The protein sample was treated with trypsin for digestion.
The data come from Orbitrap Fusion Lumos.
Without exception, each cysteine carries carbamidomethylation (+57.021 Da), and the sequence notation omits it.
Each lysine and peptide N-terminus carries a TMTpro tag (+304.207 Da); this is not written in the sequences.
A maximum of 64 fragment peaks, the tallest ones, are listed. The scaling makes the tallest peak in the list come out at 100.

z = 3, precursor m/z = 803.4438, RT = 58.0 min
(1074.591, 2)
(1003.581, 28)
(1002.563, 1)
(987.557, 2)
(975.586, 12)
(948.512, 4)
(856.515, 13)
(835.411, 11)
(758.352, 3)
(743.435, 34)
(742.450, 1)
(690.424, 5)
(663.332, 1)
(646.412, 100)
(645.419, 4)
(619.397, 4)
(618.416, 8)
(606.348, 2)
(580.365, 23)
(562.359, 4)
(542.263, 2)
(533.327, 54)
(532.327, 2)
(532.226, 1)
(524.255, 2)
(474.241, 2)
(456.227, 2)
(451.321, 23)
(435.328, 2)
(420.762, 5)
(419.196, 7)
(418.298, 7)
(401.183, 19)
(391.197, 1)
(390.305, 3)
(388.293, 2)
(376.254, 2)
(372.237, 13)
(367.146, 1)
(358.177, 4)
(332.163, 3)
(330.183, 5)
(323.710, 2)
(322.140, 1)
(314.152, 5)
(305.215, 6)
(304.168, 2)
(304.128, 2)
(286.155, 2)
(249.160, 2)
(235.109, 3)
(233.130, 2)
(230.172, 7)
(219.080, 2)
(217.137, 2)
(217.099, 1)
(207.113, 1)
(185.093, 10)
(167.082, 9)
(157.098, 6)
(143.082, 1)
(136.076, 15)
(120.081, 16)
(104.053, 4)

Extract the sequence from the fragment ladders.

Neutral precursor mass: 2407.310 Da, from m/z 803.4438 at charge 3+.

y series, C-terminal end first, starting from the mass of water plus a proton (19.018):
y1 451.321: +432.303 = K(+304.21)
y2 580.365: +129.044 = E
y3 743.435: +163.070 = Y
y4 856.515: +113.080 = L/I
y5 987.557: +131.042 = M
y6 1074.591: +87.034 = S
From the final y ion to the whole peptide (MH+): 1333.73 = a gap, not read here

In the b series, reading runs from the N-terminus and begins at a proton (1.007):
b1 418.298: +417.291 = L/I with the terminal +304.21
b2 533.327: +115.029 = D
b3 646.412: +113.085 = L/I
b(n) 1003.581: +357.169 = a gap, not read here

From b 1003.581, y 1074.591 and the neutral mass: 331.15 = a gap, not read here

The steps fix LDL[gap 357.169][gap 331.15]SMLYEK, where a mass stands for residues that they leave open. Read L as L or I.

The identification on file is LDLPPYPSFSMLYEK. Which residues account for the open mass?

357.169 Da is PPY, whose residues add up to 357.169.
331.15 Da is PSF, whose residues add up to 331.153.
Total: 2407.299 Da calculated, 2407.310 Da from the precursor.

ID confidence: 99%
Annotated peaks: y1 = 451.321, y2 = 580.365, y3 = 743.435, y4 = 856.515, y5 = 987.557, y6 = 1074.591, b1 = 418.298, b2 = 533.327, b3 = 646.412, b6 = 1003.581, y2-18 = 562.359, a1 = 390.305, a3 = 618.416, a6 = 975.586, internal PS-28 = 157.098, internal PS-18 = 167.082, internal PS = 185.093, internal SF-28 = 207.113, internal SF-18 = 217.099, internal SM = 219.080, internal SF = 235.109, internal SFS-18 = 304.128, internal PSF-18 = 314.152, internal SFS = 322.140, internal PSF = 332.163, internal PPY = 358.177, internal PSFS = 419.196, internal PPYPS = 542.263, Imm-M = 104.053, Imm-F = 120.081, Imm-Y = 136.076, tag ion = 305.215